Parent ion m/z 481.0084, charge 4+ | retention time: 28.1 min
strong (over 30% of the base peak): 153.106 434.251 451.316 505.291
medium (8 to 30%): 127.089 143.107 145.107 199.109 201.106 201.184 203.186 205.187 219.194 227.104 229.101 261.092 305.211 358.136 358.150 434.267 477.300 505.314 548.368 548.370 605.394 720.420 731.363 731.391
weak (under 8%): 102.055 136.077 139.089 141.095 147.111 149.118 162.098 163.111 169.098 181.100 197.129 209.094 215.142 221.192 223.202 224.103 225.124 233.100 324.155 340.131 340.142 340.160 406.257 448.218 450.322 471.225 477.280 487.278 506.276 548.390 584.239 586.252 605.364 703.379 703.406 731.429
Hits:
- [iTRAQ8plex]-EAPEPMELDGPK[iTRAQ8plex] (0.99)
PTMs: an iTRAQ 8-plex tag on the N-terminus and an iTRAQ 8-plex tag on K12
Calculated mass: 1920.0124 Da
Error: -4.1 ppm
Explained intensity: 56%
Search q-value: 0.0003
Taxon: Felis catus
Neutral mass: 1920.004 Da
Order not fixed by the main ion series: P3-E4, P5-L8
Matched peaks: 102.055: imm(E), 169.098: int(AP), 199.109: int(PE-28), 201.106: int(PM-28), 209.094: int(PE-18), 227.104: int(PE), 229.101: int(PM), 261.092: int(ME), 305.211: intact tag, 324.155: int(PEP), 406.257: a1, 434.251: b1, 451.316: y1, 471.225: int(PMEL), 477.300: a2, 487.278: b2-18, 505.291: b2, 548.370: y2, 584.239: int(PEPME), 586.252: int(PMELD), 605.394: y3, 720.420: y4, 731.391: b4

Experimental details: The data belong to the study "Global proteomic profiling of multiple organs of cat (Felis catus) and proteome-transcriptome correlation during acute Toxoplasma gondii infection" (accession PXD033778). The origin of the sample is Felis catus. Recorded for this sample: time: 7 days post-infection. The protein sample was treated with trypsin for digestion. MS used: TripleTOF 5600.